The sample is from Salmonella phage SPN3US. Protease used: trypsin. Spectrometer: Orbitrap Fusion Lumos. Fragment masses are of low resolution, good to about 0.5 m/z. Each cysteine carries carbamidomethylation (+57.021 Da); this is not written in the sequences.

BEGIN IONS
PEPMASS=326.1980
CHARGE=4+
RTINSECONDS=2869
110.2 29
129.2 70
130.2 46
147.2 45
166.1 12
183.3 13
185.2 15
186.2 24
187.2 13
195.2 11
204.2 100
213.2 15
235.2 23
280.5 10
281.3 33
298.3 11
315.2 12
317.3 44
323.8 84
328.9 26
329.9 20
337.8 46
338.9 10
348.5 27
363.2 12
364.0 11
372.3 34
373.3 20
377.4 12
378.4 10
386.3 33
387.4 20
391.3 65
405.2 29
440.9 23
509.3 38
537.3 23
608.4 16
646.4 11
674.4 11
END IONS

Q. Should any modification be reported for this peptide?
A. Modifications to report: none.

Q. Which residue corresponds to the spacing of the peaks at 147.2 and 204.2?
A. Subtraction gives 57.0, which matches the residue mass of glycine (G) (57.0).

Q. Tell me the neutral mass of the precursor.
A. Subtract 1.00728 from the m/z and multiply the result by 4: 1300.763 Da.

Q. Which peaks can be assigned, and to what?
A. y2 at 204.2, y1-H2O at 129.2, y1 at 147.2, y3 at 317.3, b11+++ at 386.3, imm H at 110.2, y2-H2O at 186.2, a2 at 185.2, b2 at 213.2

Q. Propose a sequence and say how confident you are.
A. DPHGIRPLVLGK (99%)

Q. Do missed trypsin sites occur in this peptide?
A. None.

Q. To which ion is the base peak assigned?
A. The peak at m/z 204.2 is the ion y2, which here means the last 2 residues (GK), charge 1+.

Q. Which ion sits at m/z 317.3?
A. The peak at m/z 317.3 is the ion y3, which here means the last 3 residues (LGK), charge 1+.

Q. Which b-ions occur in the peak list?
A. b2 and b11.